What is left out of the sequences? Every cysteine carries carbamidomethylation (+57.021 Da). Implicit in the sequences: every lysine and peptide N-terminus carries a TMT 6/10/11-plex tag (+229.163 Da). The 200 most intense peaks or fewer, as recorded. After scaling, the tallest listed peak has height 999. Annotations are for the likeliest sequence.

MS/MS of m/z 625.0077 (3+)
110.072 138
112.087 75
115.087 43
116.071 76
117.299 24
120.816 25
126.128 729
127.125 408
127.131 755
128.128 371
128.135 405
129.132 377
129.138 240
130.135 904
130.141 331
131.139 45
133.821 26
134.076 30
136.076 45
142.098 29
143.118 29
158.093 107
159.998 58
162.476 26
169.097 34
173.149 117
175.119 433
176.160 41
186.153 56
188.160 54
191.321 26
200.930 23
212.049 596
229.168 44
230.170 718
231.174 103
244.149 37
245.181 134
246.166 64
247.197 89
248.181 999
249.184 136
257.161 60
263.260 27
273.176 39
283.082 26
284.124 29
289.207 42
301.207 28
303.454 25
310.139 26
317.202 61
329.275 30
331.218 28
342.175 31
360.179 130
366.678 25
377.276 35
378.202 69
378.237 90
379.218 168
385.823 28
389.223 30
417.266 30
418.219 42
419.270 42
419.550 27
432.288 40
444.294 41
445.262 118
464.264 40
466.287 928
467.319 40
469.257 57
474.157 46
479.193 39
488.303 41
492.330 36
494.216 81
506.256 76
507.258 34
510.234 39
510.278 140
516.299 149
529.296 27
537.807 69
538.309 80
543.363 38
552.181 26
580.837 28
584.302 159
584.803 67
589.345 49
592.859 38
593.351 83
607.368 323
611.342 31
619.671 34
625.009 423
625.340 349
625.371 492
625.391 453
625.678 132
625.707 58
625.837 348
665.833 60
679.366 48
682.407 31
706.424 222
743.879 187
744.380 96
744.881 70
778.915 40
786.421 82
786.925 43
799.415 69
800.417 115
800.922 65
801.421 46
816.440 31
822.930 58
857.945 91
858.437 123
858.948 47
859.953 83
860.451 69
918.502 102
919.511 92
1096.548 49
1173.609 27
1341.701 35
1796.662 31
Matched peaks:
* 130.135 = reporter ion
* 127.131 = reporter ion
* 126.128 = reporter ion
* 230.170 = tag ion
* 175.119 = y1
* 625.009 = prec^3
* 127.125 = reporter ion
* 128.135 = reporter ion
* 129.132 = reporter ion
* 128.128 = reporter ion
* 625.340 = prec^3 M+1
* 130.141 = reporter ion
* 129.138 = reporter ion
* 706.424 = y6
* 743.879 = b12^2
* 584.302 = b9^2
* 516.299 = b3
* 625.678 = prec^3 M+2
* 445.262 = b2
* 800.417 = b13^2
* 158.093 = y1-17
* 231.174 = tag ion M+1
* 918.502 = y8
* 744.380 = b12^2 M+1
* 919.511 = y8 M+1
* 538.309 = y9^2 M+1
* 112.087 = imm R-17
* 744.881 = b12^2 M+2
* 537.807 = y9^2
* 799.415 = b6
* 584.803 = b9^2 M+1
* 800.922 = b13^2 M+1
* 317.202 = b1
* 257.161 = y2-17
* 665.833 = b10^2
* 469.257 = b7-18^2
* 679.366 = y12^2
* 801.421 = b13^2 M+2
* 136.076 = imm Y
* 131.139 = reporter ion
* 289.207 = a1
* 444.294 = y4
* 488.303 = a3
* 778.915 = y14^2
* 543.363 = y5
* 417.266 = a2
* 284.124 = int. PAD
* 529.296 = y9-17^2
Putative IDs:
* SQAPADRPDYVGLVR	confident
Modifications: only the fixed ones; Monoisotopic mass: 1872.0057 Da; Mass error: -2.3 ppm; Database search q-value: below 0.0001; Protein: Uncharacterized protein (Synpcc7942_1773, Q31MB6); Location: 2-16; Taxon: Synechococcus elongatus; Order taken from the database: P4-D6, P8-D9

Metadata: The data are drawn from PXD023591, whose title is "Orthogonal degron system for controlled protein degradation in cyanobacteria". Sampled organism(s): Synechococcus elongatus PCC 7942 = FACHB-805. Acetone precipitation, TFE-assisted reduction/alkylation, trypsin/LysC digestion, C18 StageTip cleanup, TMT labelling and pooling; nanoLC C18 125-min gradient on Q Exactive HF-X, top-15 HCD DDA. Experimental condition: strain: PCC 7942; method: TMT labelling, nanoLC-MS/MS Q Exactive HF-X, HCD DDA; mixed conditions: uninduced, 2 h induced, 4 h induced degron system (3 replicates each). Proteolytic enzyme: trypsin.